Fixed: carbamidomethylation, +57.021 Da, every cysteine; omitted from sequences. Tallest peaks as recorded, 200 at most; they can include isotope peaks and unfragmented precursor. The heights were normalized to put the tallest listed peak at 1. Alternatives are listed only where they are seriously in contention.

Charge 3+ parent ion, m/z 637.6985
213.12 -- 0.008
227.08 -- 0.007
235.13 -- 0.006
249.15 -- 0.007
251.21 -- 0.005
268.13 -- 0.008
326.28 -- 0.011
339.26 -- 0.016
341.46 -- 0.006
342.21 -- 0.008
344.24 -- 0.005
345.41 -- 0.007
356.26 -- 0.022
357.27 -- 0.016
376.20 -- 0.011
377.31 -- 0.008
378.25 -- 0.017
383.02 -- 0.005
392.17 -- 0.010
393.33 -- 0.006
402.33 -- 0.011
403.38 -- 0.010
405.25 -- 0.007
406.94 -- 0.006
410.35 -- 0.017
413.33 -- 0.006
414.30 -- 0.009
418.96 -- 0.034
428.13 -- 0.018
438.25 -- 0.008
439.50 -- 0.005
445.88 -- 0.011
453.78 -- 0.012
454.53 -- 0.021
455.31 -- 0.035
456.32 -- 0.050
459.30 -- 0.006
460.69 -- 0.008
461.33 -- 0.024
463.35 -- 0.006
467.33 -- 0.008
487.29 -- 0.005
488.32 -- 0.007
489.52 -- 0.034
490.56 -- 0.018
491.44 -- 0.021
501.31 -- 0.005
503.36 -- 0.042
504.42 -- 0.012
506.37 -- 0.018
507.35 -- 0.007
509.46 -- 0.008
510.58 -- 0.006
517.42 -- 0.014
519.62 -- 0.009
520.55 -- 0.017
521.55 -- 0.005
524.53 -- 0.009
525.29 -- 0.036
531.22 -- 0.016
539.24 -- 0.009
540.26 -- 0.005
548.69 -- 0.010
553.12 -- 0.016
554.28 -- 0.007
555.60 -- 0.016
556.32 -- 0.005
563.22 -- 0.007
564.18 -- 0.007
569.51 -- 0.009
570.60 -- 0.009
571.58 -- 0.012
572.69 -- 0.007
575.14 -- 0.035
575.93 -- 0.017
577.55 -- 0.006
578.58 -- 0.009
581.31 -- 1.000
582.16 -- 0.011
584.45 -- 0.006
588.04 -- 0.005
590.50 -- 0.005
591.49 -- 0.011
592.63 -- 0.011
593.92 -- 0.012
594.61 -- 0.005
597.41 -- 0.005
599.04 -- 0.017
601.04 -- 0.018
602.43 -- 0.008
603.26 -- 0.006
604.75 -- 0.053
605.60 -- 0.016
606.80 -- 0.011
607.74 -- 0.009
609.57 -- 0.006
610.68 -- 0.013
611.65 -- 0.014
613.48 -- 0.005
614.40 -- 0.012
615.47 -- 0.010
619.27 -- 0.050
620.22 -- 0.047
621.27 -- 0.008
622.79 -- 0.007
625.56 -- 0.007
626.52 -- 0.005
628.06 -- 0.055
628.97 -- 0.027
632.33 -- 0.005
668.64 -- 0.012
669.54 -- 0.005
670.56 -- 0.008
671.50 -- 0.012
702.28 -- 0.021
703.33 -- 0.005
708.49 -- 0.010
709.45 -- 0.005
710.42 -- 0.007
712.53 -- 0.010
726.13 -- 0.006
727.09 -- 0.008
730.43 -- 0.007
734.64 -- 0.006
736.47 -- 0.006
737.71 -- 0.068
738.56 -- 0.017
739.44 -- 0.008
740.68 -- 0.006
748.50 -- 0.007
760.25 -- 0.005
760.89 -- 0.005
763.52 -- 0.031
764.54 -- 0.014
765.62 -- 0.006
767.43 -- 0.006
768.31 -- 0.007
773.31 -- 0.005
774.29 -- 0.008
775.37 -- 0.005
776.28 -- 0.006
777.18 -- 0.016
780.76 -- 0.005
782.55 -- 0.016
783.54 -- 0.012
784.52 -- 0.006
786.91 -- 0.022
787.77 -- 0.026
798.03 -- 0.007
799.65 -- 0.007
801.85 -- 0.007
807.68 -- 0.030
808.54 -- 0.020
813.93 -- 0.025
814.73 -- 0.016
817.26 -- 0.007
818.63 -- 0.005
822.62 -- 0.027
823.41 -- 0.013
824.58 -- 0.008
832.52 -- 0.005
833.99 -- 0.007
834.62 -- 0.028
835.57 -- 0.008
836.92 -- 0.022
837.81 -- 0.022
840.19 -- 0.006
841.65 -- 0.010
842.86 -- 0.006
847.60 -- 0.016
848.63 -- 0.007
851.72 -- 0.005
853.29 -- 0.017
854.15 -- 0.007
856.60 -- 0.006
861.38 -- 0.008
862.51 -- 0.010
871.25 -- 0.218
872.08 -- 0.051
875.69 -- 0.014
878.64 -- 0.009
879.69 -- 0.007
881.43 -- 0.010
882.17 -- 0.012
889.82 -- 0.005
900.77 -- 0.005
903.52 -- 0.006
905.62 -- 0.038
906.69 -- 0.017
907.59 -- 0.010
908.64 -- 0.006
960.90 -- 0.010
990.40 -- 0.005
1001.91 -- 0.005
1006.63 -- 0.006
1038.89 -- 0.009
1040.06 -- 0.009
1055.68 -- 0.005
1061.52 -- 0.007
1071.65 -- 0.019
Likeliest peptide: VAPAVAKAVAKAAMETGVAR
Estimated confidence: 99%
Formula: C83H147N25O24S; Calculated monoisotopic mass: 1910.0772 Da; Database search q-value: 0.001; Protein match: Bifunctional malic/malolactic enzyme (ytsJ, O34962); Species: Bacillus subtilis; Observed mass: 1910.074 Da; Residues whose order the peaks leave open: V1-A2, A4-V5, K7-V9, A10-K11, M14-E15, T16-R20
Peak assignments: 503.36 (y5); 763.52 (y7); 834.62 (y8); 905.62 (y9); 702.28 (y14^2); 737.71 (y15^2); 822.62 (y17^2); 871.25 (y18^2); 581.31 (y18^3); 807.68 (b9); 491.44 (b6-H2O); 504.42 (y5 iso1); 764.54 (y7 iso1); 808.54 (b9 iso1); 835.57 (y8 iso1); 906.69 (y9 iso1)

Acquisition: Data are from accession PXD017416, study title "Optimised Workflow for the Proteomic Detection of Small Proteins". Species of origin: Bacillus subtilis subsp. subtilis str. 168. The protein sample was treated with trypsin for digestion. Ion dissociation was performed by CID. Fragment masses are of low resolution, good to about 0.5 m/z.